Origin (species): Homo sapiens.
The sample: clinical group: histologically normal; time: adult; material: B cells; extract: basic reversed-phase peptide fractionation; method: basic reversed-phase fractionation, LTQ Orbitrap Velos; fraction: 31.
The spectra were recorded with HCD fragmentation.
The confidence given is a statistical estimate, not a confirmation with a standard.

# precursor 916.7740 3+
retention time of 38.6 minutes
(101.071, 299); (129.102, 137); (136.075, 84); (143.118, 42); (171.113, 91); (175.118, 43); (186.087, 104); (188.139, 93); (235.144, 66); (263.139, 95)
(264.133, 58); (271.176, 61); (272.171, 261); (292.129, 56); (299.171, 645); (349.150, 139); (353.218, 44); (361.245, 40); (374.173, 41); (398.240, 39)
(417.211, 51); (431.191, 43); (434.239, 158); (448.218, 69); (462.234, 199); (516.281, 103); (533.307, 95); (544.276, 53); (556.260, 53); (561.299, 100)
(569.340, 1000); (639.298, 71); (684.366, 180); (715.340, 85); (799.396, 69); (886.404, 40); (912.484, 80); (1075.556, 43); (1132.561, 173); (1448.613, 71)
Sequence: LGQYVGNPDGEGEATKGYLDDPTVPR
How sure: 90%
PTMs: none
Chemical formula: C119H182N32O43
Explained intensity: 83%
Backbone bonds with an ion: 11 of 25
Protein match: Glucose-6-phosphate 1-dehydrogenase (G6PD, P11413)
Species: Homo sapiens
Residues whose order the peaks leave open: L1-G2, G6-K16, G17-Y18, P22-V24
Explained peaks:
y1 175.118
y2 272.171
y5 569.340
y6 684.366
y7 799.396
y8 912.484
y10 1132.561
b2 171.113
b3 299.171
b4 462.234
b5 561.299
b5-NH3 544.276
b7-NH3 715.340
a2 143.118
a3 271.176
a4 434.239
a5 533.307
internal GQ 186.087
internal YV-CO 235.144
internal YV 263.139
internal QY-CO 264.133
internal QY 292.129
internal GQY 349.150
internal GQYV 448.218
imm. Q 101.071
imm. Y 136.075